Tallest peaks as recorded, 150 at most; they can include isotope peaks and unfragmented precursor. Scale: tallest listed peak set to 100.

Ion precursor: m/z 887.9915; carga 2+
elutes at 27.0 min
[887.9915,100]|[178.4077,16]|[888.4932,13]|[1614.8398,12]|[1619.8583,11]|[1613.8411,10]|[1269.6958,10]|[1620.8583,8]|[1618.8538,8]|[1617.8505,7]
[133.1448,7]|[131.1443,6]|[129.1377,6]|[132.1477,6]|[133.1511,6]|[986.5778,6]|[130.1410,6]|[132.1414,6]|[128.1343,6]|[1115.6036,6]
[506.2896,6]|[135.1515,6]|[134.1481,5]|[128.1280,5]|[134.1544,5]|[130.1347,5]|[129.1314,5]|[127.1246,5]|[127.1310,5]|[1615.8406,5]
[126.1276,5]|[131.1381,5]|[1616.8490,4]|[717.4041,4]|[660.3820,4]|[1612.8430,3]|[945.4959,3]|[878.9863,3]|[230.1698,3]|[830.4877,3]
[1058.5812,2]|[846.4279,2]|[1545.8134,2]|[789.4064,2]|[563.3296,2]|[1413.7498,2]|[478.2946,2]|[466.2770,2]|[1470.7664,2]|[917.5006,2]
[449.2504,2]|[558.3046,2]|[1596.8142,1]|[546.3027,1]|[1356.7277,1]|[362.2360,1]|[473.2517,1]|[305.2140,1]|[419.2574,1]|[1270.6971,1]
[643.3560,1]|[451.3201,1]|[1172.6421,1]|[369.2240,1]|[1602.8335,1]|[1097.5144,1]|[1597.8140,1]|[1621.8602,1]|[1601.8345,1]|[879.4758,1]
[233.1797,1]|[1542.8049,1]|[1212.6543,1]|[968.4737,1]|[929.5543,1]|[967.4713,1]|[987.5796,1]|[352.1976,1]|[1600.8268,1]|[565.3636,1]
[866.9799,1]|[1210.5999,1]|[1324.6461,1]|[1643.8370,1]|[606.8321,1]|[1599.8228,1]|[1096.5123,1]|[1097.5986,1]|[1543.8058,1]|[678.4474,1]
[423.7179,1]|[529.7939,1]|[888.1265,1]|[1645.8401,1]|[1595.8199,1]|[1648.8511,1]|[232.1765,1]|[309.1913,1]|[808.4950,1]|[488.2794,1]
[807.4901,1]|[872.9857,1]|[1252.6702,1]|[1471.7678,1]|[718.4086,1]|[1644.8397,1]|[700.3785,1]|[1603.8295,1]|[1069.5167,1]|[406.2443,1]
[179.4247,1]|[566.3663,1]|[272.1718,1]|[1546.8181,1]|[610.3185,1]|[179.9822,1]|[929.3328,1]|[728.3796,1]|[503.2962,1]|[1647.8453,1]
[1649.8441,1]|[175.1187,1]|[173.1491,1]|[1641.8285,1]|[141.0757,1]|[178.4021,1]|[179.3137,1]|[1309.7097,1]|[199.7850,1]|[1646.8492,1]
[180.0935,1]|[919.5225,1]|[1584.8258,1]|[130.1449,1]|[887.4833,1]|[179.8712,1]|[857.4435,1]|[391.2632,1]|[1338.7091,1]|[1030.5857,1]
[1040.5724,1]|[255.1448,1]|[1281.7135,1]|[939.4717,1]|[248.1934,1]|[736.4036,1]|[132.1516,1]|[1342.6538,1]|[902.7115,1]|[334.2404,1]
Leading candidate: [TMTpro]-GGSPGEGVLGPPPPPR, probability 99%
Molecular formula: C73[13C]7H128N20[15N]2O23; Calculated monoisotopic mass: 1773.9698 Da; Explained intensity: 70%; Bond coverage: 14 of 15; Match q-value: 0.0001; Organism: Homo sapiens; Precursor neutral mass: 1773.968 Da
Annotation: parent(2+) 887.9915, parent(2+) 13C 888.4932, y13 1269.6958, reporter ion 133.1448, reporter ion 131.1443, reporter ion 129.1377, reporter ion 132.1477, reporter ion 133.1511, y10 986.5778, reporter ion 130.1410, reporter ion 132.1414, reporter ion 128.1343, b10 1115.6036, b3 506.2896, reporter ion 135.1515, reporter ion 134.1481, reporter ion 128.1280, reporter ion 134.1544, reporter ion 130.1347, reporter ion 129.1314, reporter ion 127.1246, reporter ion 127.1310, reporter ion 126.1276, reporter ion 131.1381, y7 717.4041, y6 660.3820, b8 945.4959, parent-H2O(2+) 878.9863, y8 830.4877, b9 1058.5812, b7 846.4279, b6 789.4064, y5 563.3296, y15 1413.7498, a3 478.2946, y4 466.2770, a8 917.5006, y4-NH3 449.2504, y5-NH3 546.3027, y14 1356.7277, b1 362.2360, tag ion 305.2140, b2 419.2574, y13 13C 1270.6971, y6-NH3 643.3560, y12 1172.6421, y3 369.2240, parent-NH3(2+) 879.4758, b11 1212.6543, y9 929.5543, y10 13C 987.5796, y3-NH3 352.1976, b10-H2O 1097.5986, b3-H2O 488.2794, y13-NH3 1252.6702, y7 13C 718.4086, y7-NH3 700.3785, y2 272.1718, y1 175.1187, b12 1309.7097, reporter ion 130.1449, a2 391.2632, y14-H2O 1338.7091, a9 1030.5857, b9-H2O 1040.5724, y2-NH3 255.1448, a12 1281.7135, reporter ion 132.1516, a1 334.2404

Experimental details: The sample analysed here came from Homo sapiens. enzyme=trypsin. MS instrument: Orbitrap Fusion Lumos | fragmentation: HCD.